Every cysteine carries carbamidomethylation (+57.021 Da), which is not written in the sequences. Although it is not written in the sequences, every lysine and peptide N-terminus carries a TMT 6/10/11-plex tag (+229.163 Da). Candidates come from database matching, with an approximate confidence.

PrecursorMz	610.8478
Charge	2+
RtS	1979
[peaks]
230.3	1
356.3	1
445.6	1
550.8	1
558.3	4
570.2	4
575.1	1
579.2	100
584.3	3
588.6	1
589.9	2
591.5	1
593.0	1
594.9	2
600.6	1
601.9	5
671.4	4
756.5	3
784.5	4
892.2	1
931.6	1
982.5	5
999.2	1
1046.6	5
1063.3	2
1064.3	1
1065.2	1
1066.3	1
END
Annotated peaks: b3 at 558.3 | prec-18(2+) at 601.9 | b4 at 671.4 | a5 at 756.5 | b5 at 784.5 | b6 at 931.6 | b7 at 1046.6
Assignment: SQLLIM(ox)DR, probability 90%
Monoisotopic mass: 1219.6797 Da | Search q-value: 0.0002 | Protein match: Syntaxin-binding protein 2 (STXBP2, Q15833) | Species: Homo sapiens | Order not shown by the fragments: S1-L3

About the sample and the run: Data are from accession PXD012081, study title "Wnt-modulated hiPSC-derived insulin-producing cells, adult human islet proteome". The sample under study is from Homo sapiens. Experimental condition: run type: fraction series; material: hiPSC-derived pancreatic endocrine cells and adult pancreatic islets (mixed in TMT pool); extract: basic pH reversed-phase peptide fraction. Peptides were generated by digestion with trypsin. Spectra were acquired by CID fragmentation; the instrument was Orbitrap Fusion. Fragment m/z values are accurate only to about 0.5.